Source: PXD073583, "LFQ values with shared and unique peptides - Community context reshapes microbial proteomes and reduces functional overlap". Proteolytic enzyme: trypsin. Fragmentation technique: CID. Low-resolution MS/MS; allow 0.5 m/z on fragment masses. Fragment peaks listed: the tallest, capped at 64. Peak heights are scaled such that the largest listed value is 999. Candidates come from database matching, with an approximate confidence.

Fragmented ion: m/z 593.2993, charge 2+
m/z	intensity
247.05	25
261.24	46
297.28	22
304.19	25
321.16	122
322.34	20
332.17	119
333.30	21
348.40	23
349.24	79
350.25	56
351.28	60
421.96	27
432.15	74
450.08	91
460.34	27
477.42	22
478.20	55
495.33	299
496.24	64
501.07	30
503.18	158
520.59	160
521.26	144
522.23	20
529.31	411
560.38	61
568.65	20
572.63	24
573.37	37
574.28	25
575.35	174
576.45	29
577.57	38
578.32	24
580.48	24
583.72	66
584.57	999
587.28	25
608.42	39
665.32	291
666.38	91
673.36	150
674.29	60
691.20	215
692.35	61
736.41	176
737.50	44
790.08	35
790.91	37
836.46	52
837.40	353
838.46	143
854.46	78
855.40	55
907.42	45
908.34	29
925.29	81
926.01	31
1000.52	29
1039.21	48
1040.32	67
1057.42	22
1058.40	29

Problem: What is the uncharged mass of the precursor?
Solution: 1184.584 Da, found by subtracting 1.00728 from the m/z and multiplying the difference by 2.

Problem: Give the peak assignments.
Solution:
- 261.24: y2
- 321.16: a4
- 332.17: y3
- 349.24: b4
- 432.15: b5-H2O
- 450.08: b5
- 478.20: y4-NH3
- 495.33: y4
- 496.24: y4 isotope
- 503.18: b6-H2O
- 521.26: b6
- 522.23: b6 isotope
- 529.31: y10^2+
- 584.57: precursor-H2O^2+
- 608.42: y5
- 665.32: y6
- 666.38: y6 isotope
- 673.36: b8-H2O
- 674.29: b8-H2O isotope
- 691.20: b8
- 692.35: b8 isotope
- 736.41: y7
- 737.50: y7 isotope
- 836.46: b9-H2O
- 837.40: y8
- 838.46: y8 isotope
- 854.46: b9
- 855.40: b9 isotope
- 907.42: b10-H2O
- 908.34: b10-H2O isotope
- 925.29: b10
- 1000.52: y9
- 1057.42: y10

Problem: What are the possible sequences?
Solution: GAGYTAGIYANK
Est. probability: 99%

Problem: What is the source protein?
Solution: Ig-like domain (Group 2) (SAMN02745229_02748, A0A1M5ZVN4, Butyrivibrio fibrisolvens), residues 1118 to 1129.

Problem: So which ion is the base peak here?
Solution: The ion precursor-H2O^2+ gives the peak at m/z 584.57; it corresponds to the whole peptide after loss of water.